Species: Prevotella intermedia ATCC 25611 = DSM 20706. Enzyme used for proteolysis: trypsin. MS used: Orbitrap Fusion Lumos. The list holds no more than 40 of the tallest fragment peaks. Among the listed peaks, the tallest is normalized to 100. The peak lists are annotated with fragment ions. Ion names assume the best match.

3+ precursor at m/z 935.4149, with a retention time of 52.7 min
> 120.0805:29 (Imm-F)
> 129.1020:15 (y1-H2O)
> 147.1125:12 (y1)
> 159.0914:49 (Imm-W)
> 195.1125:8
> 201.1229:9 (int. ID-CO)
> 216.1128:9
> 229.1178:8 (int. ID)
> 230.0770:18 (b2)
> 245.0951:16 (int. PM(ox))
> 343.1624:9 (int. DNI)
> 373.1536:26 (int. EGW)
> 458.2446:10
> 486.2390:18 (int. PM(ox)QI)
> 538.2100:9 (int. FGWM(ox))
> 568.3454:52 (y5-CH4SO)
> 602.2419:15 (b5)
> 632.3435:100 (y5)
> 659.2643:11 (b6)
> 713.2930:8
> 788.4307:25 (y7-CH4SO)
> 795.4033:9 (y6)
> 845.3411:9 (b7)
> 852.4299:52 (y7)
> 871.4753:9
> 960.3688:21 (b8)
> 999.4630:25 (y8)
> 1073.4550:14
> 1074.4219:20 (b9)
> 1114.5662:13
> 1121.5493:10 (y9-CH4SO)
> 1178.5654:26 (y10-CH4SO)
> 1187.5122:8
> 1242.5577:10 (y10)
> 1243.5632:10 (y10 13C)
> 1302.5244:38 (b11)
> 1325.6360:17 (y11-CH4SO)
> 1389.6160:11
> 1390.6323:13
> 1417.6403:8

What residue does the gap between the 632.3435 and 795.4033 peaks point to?
The peaks are 163.0598 apart, matching tyrosine (Y) with residue mass 163.0633.

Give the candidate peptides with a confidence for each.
{"NDDKEGWDNIDIFGWM(ox)GYPM(ox)QIK": "firm, 99%"}

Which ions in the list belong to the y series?
y1, y5, y6, y7, y8 and y10.

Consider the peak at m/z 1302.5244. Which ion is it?
The signal at m/z 1302.5244 corresponds to b11, namely the first 11 residues (NDDKEGWDNID), charge 1+.